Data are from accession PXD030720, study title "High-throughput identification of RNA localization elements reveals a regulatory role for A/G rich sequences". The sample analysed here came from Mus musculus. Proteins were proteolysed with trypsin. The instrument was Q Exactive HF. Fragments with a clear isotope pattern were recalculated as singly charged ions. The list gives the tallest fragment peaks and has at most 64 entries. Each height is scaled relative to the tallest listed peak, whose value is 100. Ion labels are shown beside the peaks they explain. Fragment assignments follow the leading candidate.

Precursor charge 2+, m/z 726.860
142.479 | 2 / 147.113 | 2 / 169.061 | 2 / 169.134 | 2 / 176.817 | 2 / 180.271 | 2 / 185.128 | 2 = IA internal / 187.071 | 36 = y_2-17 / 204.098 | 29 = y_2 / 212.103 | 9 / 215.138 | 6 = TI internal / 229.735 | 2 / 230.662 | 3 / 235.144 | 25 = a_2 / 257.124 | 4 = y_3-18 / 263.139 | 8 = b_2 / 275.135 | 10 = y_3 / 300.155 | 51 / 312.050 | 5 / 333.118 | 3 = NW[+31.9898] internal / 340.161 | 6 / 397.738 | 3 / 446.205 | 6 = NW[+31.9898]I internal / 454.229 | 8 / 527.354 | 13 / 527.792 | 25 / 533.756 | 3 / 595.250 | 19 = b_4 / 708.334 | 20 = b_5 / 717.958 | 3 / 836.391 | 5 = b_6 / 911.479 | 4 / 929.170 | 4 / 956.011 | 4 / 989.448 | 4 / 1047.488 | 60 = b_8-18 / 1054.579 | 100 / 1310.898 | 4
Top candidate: YVNW[+31.9898]IQQTIAAN [probable, 90%]
PTMs: dioxidation on W4; Share of listed intensity explained: 47%; Cleavages seen: 6 of 11